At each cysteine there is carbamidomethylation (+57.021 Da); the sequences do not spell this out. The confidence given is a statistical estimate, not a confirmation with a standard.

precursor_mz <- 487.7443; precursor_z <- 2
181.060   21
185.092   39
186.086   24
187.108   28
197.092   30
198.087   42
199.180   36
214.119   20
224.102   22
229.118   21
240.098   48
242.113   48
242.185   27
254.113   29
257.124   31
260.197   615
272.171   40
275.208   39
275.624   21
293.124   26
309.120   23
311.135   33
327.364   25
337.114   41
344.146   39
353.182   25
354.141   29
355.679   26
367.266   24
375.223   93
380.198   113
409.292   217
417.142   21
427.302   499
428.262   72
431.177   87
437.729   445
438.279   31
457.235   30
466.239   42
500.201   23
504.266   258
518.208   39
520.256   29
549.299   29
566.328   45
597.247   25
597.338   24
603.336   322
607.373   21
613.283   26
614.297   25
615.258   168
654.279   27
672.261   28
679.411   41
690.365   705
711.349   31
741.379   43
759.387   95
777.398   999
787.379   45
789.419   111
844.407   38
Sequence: [+43.0058]-GPSSVEDIK
Certainty: 99%
Other possibilities: none found
PTMs: carbamylation on the N-terminus
Elemental formula: C40H67N11O17
Calculated monoisotopic mass: 973.4716 Da
Precursor mass error: +2.5 ppm
Organism: Homo sapiens
Annotation: 777.40 -> y7, 690.37 -> y6, 260.20 -> y2, 437.73 -> y8^2, 603.34 -> y5, 504.27 -> y4, 615.26 -> PSSVED internal, 380.20 -> y7-H2O^2, 759.39 -> y7-H2O, 375.22 -> y3, 431.18 -> SVED internal, 198.09 -> b2, 185.09 -> PS internal, 344.15 -> VED internal, 257.12 -> a3, 354.14 -> b4-H2O, 187.11 -> SV internal, 242.19 -> y2-H2O, 229.12 -> VE internal

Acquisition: Sample from Homo sapiens. Conditions of this sample: material: cell lysate tryptic digest; method: 1D RP UHPLC-MS/MS, 180 min gradient. Peptides were generated by digestion with trypsin. Spectra were acquired by HCD fragmentation.